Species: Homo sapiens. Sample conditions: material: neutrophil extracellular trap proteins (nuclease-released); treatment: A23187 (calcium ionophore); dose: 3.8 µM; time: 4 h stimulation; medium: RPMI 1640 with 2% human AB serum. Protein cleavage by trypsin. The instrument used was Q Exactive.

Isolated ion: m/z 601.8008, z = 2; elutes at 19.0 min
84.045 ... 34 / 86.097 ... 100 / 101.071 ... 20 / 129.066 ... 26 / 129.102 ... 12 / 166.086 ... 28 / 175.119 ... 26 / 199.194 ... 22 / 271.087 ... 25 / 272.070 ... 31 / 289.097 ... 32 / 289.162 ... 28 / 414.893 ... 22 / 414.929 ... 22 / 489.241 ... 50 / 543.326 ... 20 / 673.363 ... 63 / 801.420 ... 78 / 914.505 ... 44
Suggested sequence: QC(cam)IQAIAENR, probability 99%
Modifications: carbamidomethylation on C2
Elemental formula: C48H83N17O17S
Calculated mass: 1201.5874 Da
Precursor error: -0.3 ppm
Share of listed intensity explained: 78%
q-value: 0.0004
Protein match: Lactotransferrin (LTF, P02788)
Residues: 63-72
Protein's organism: Homo sapiens
Precursor neutral mass: 1201.587 Da
Termini: one end was not made by the enzyme
Residues whose order the peaks leave open: Q1-C2, A5-I6, A7-E8
Fragment annotation: 84.045 imm. E-H2O; 86.097 imm. L/I; 101.071 a1; 175.119 y1; 271.087 b2-H2O; 272.070 b2-NH3; 289.097 b2; 289.162 y2; 489.241 y4; 673.363 y6; 801.420 y7; 914.505 y8